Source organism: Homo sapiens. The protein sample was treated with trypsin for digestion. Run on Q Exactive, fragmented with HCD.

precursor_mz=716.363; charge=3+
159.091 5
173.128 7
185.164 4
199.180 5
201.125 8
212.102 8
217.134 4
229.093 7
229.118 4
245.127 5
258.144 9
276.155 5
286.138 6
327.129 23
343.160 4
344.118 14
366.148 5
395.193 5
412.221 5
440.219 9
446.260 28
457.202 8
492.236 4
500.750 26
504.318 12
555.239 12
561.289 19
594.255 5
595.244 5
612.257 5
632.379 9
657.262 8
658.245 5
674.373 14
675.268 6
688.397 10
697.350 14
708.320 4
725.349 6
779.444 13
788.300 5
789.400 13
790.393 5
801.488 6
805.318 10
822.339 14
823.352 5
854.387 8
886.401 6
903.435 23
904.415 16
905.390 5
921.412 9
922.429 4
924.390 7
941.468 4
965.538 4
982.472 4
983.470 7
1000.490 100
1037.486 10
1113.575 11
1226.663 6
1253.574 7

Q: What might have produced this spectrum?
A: NNDLSMFVLLPNDIDGLEK (very strong, 99%)

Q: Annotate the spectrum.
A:
mz,ion
212.102,int. PN
229.093,b2
229.118,int. DL
258.144,y2-H2O
276.155,y2
286.138,int. IDG
327.129,int. PND
343.160,int. NDL
344.118,b3
366.148,int. SMF
446.260,y4
457.202,b4
492.236,y9-NH3++
500.750,y9++
555.239,int. PNDID
561.289,y5
612.257,int. PNDIDG
657.262,b6-H2O
658.245,b6-NH3
674.373,y6
675.268,b6
789.400,y7
805.318,b7-NH3
822.339,b7
886.401,y8-NH3
903.435,y8
921.412,b8
982.472,y9-H2O
983.470,y9-NH3
1000.490,y9
1113.575,y10
1226.663,y11
Likely interfering peptide: TVIGDHGDELFSVFGAPFLK/3 at m/z 717.04, with b2 201.125, y4 504.318, y6 632.379, y7 779.444, y9 965.538, b10 1037.486